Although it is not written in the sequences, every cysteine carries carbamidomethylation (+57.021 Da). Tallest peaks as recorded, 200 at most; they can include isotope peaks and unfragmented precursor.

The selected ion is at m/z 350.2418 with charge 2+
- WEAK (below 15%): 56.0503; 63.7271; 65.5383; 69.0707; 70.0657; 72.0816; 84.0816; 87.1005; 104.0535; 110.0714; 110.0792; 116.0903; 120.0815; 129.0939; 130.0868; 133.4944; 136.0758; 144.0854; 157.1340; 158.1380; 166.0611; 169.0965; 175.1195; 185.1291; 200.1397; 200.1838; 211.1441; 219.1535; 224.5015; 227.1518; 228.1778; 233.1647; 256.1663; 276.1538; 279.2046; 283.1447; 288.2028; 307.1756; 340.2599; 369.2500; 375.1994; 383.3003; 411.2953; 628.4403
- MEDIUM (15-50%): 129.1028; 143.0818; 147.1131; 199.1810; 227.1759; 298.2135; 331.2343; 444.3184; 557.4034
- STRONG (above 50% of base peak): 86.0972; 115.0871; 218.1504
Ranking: {"AAIIIAK": "99%"}
Formula: C33H62N8O8 | Theoretical neutral mass: 698.4691 Da | Intensity explained: 93% | Bond coverage: 6 of 6 | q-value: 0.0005 | From protein: Small ribosomal subunit protein uS5 (SMACR_07419, A0A8S8ZMB3) | Species: Sordaria macrospora
Peak identities: y1 (147.1131), y2 (218.1504), y3 (331.2343), y4 (444.3184), y5 (557.4034), y5²⁺ (279.2046), y6 (628.4403), b2 (143.0818), b3 (256.1663), b4 (369.2500), y1-H2O (129.1028), y1-NH3 (130.0868), y2-H2O (200.1397), a2 (115.0871), AI-CO internal (157.1340), AI internal (185.1291), II-CO internal (199.1810), II internal (227.1759), AII internal (298.2135), III internal (340.2599), AIII internal (411.2953), imm K-NH3 (84.0816), imm L/I (86.0972), imm L/I+i (87.1005), a2+i (116.0903), b2+i (144.0854), AI-CO internal+i (158.1380), II-CO internal+i (200.1838), y2+i (219.1535), II internal+i (228.1778)

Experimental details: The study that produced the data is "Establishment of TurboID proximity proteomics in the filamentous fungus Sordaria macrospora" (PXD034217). Biological source: Sordaria macrospora. Experimental condition: material: mycelium; medium: Sordaria Westergaard's medium with 50 nM biotin and 40 mg/L arginine; time: 4 days growth; treatment: biotin boost 10 µM, 30 min; extract: biotin affinity purification (Strep-Tactin). Proteins were cut into peptides with trypsin. The mass spectrometer was Q Exactive HF. Fragments with a clear isotope pattern were recalculated as singly charged ions.